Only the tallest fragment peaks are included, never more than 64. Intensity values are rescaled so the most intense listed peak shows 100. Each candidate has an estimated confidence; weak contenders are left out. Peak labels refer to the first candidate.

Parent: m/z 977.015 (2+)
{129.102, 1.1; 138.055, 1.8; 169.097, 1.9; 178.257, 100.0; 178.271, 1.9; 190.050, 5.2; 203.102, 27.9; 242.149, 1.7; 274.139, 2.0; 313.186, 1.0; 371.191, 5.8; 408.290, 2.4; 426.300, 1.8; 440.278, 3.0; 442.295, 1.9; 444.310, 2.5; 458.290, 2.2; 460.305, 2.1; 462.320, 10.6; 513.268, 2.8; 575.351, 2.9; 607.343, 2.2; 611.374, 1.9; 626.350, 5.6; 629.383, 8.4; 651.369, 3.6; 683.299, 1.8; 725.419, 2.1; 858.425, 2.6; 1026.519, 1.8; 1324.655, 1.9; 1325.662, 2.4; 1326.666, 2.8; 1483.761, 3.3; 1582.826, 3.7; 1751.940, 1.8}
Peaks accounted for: {"y2 +PS": 203.102, "y3 +A": 274.139, "y4 +P": 371.191, "b3 +AAV": 242.149, "b4 +A": 313.186, "b6 +AE": 513.268, "b7 +L": 626.350, "b8 +V": 725.419, "b15": 1483.761, "b16 +V": 1582.826}
Candidates, best first:
1) AAVAAELVSADKIEDVPAPS, 90%
Modifications: none | Monoisotopic mass: 1952.0102 Da | Source protein: Nuclear autoantigenic sperm protein (NASP, P49321) | Observed mass: 1952.015 Da

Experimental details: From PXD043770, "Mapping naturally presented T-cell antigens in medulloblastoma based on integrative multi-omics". Sample species: Homo sapiens. The sample: material: brain tumor tissue; clinical group: medulloblastoma; extract: HLA class II immunoprecipitation (Tü39 and L243). No protease digestion was performed before the peptides were measured. Instrument = Orbitrap Fusion Lumos; fragmentation = HCD.